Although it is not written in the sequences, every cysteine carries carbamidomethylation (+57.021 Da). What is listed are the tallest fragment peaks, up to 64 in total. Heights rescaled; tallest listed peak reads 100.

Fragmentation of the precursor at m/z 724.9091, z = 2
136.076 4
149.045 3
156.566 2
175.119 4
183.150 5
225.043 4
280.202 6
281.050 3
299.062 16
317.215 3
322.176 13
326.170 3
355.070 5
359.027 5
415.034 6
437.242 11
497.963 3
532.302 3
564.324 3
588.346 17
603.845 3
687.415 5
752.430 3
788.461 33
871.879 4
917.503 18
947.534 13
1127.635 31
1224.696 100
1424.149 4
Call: [-17.0265]-QLPPLETVATGALR
Conf.: 99%
Modifications: cyclisation to pyroglutamate on the N-terminus | Theoretical neutral mass: 1447.8035 Da | Matched intensity: 71% | Cleavages seen: 7 of 13 | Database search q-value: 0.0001 | Residues the ladder does not order: Q1-L2, P4-L5, A9-L13
Fragment annotation: 175.119 (y1), 322.176 (b3), 437.242 (internal-PPLE), 564.324 (y11(2+)), 588.346 (y6), 603.845 (y12-H2O(2+)), 687.415 (y7), 788.461 (y8), 917.503 (y9), 1127.635 (y11), 1224.696 (y12)

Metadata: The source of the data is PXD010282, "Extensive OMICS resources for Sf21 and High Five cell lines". The study's record names Spodoptera frugiperda and Trichoplusia ni. Sample details: strain: High Five; material: cells; extract: tryptic peptides, high pH reversed-phase prefractionated; method: MaxQuant Andromeda peak list, HCD FTMS. Peptides were produced with trypsin as the protease. Where isotope peaks gave a fragment's charge, it was converted to its singly charged m/z.